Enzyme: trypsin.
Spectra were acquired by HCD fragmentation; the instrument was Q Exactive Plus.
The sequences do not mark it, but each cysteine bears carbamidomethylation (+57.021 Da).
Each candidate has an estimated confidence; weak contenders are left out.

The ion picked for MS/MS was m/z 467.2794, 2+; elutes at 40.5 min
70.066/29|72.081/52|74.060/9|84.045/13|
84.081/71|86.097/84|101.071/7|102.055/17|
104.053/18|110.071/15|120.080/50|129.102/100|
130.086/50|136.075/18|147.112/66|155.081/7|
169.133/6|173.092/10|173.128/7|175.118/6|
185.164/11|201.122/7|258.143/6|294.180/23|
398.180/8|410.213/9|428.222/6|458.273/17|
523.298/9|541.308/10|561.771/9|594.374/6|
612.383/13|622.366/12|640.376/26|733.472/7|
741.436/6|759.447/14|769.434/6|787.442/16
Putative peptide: EAARLVFK
How sure: 0.99
Modified residues: none
Chemical formula: C43H72N12O11
Calculated mass: 932.5444 Da
Precursor mass error: -0.1 ppm
Intensity explained: 80%
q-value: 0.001
Peak annotations: immonium V 72.081 | immonium E-18 84.045 | immonium K-17 84.081 | immonium L/I 86.097 | a1 102.055 | immonium F 120.080 | y1-18 129.102 | y1-17 130.086 | y1 147.112 | a2 173.092 | y2 294.180 | b4-18 410.213 | b4 428.222 | precursor-18^2+ 458.273 | b5-18 523.298 | b5 541.308 | a6 612.383 | b6-18 622.366 | b6 640.376 | y6 733.472 | a7 759.447 | b7-18 769.434 | b7 787.442